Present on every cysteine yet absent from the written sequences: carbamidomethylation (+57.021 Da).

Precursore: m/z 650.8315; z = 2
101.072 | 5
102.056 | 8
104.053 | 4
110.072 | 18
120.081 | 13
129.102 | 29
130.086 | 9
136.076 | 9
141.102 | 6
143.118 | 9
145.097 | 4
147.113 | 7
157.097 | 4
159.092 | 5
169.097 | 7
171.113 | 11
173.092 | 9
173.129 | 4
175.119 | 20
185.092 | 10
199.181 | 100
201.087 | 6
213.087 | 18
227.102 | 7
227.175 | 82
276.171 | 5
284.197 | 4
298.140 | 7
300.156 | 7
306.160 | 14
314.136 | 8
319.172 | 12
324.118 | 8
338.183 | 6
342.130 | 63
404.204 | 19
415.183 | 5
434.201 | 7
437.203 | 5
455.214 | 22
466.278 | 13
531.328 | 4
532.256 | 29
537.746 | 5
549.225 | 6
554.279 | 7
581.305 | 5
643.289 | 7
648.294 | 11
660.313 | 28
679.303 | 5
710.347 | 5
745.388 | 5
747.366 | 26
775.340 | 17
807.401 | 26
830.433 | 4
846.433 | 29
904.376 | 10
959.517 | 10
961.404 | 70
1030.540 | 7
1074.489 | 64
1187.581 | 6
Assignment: ILLGEDQPEMR
Estimated probability: 0.99
Could also be: none
Error: -0.6 ppm
Explained intensity: 51%
Cleavages seen: 9 of 10
From protein: Response regulator (MXAN_0935, Q1DDS7)
Observed mass: 1299.648 Da
Stretches of unproven order: P8-E9
Identified fragments: y1 at 175.119, y2 at 306.160, y4 at 532.256, y5 at 660.313, y6 at 775.340, y7 at 904.376, y8 at 961.404, y9 at 1074.489, y9^2 at 537.746, y10 at 1187.581, b2 at 227.175, y5-NH3 at 643.289, a2 at 199.181, internal-LG-CO at 143.118, internal-LG at 171.113, internal-PE at 227.102, internal-LLG at 284.197, internal-LGE at 300.156, internal-LGED at 415.183, imm Q at 101.072, imm E at 102.056, imm M at 104.053

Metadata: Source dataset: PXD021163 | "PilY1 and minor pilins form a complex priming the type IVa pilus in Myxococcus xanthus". Organism of origin: Myxococcus xanthus DK 1622. Sample details: strain: DK1622 derivative. Proteins were subjected to digestion with trypsin. The spectra were recorded on Q Exactive.